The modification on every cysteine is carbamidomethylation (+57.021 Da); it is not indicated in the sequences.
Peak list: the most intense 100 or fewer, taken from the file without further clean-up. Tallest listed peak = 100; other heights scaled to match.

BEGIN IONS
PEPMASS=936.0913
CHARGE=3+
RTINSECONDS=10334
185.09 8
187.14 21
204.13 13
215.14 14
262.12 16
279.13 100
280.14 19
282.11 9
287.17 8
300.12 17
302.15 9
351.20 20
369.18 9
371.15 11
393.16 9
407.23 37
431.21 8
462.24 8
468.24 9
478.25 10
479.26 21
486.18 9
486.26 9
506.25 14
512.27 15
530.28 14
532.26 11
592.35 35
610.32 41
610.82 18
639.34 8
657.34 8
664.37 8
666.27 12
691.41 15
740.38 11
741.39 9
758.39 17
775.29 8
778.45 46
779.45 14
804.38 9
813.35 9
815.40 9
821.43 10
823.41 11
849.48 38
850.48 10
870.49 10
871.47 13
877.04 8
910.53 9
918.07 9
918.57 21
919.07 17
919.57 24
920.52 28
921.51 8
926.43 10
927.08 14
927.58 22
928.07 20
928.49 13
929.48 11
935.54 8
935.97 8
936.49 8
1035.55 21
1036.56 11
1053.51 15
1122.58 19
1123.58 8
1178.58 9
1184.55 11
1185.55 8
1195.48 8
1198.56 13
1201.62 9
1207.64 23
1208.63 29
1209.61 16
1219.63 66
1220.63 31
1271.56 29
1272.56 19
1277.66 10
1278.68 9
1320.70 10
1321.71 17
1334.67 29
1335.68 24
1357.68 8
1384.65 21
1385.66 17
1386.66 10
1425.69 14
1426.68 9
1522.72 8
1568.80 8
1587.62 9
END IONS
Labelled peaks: 204.13 [y2] | 262.12 [b3] | 282.11 [internal DPS-H2O] | 300.12 [internal DPS] | 351.20 [y3] | 371.15 [internal PSDA] | 393.16 [b4] | 462.24 [y4-NH3] | 478.25 [a5] | 479.26 [y4] | 506.25 [b5] | 592.35 [y5] | 610.32 [y12²⁺] | 610.82 [y12²⁺+i] | 666.27 [b6] | 691.41 [y6] | 778.45 [y7] | 779.45 [y7+i] | 813.35 [b7] | 849.48 [y8] | 850.48 [y8+i] | 920.52 [y9] | 926.43 [b8] | 1035.55 [y10] | 1036.56 [y10+i] | 1122.58 [y11] | 1123.58 [y11+i] | 1195.48 [b11-H2O] | 1198.56 [y23-H2O²⁺] | 1201.62 [y12-H2O] | 1219.63 [y12] | 1220.63 [y12+i] | 1334.67 [y13] | 1335.68 [y13+i] | 1522.72 [y15] | 1587.62 [b15]
Candidate: GGFMLCFLDDGAGMDPSDAASVIQFGK, probability 99%
Mods: only the fixed ones
Molecular formula: C122H184N30O40S3
Precursor mass error: +2.6 ppm
Explained intensity: 42%
Bonds covered: 19 of 26
Protein match: ATPase MORC2 (MORC2, Q9Y6X9)
Protein's organism: Homo sapiens
Measured neutral mass: 2805.252 Da

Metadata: Taxonomy: Homo sapiens. Conditions of this sample: run type: fraction series; material: cell lysate tryptic digest; method: 2D SCX-RP UHPLC-MS/MS, long gradients; fraction: SCX 20 mM salt step. Enzyme: trypsin. The spectra were recorded with HCD fragmentation.